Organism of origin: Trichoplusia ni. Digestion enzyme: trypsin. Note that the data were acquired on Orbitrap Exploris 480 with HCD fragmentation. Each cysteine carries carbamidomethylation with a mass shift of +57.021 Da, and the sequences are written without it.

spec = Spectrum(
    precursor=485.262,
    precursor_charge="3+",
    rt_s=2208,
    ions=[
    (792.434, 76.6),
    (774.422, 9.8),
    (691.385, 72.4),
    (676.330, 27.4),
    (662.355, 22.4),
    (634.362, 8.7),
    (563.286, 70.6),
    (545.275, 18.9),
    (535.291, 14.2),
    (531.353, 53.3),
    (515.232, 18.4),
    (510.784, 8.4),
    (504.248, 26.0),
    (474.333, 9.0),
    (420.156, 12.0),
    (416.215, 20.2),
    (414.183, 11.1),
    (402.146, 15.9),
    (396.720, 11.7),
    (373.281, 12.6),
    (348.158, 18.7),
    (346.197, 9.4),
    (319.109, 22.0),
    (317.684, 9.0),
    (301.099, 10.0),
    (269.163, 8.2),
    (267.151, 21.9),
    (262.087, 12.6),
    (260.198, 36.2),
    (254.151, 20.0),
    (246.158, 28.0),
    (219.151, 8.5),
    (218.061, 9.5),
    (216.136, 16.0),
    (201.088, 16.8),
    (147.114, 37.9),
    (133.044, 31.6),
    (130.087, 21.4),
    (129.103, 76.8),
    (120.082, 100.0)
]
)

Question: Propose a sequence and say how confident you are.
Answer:
  SKAEFVTCGTILK 99%

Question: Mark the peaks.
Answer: imm F = 120.082 | y1-18 = 129.103 | y1-17 = 130.087 | imm C(cam) = 133.044 | y1 = 147.114 | int(AE) = 201.088 | b2 = 216.136 | int(CG) = 218.061 | y2 = 260.198 | int(TC) = 262.087 | b3-18 = 269.163 | int(TCG-18) = 301.099 | int(TCG) = 319.109 | y6^2 = 346.197 | int(AEF) = 348.158 | y3 = 373.281 | y7^2 = 396.720 | b4 = 416.215 | int(TCGT) = 420.156 | y4 = 474.333 | y9-18^2 = 510.784 | y5 = 531.353 | a5 = 535.291 | b5-18 = 545.275 | b5 = 563.286 | a6 = 634.362 | b6 = 662.355 | y6 = 691.385 | y7-18 = 774.422 | y7 = 792.434

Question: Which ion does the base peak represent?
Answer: The peak at m/z 120.082 comes from imm F, that is, the immonium ion of phenylalanine.

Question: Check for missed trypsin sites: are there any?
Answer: Yes, 1: after K2.

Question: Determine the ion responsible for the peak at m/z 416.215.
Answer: m/z 416.215 is identified as b4, representing the first 4 residues (SKAE), charge 1+.

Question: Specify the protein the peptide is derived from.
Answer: Stromal cell-derived factor 2 (LOC113492843, A0A7E5VDG0), residues 30 to 42.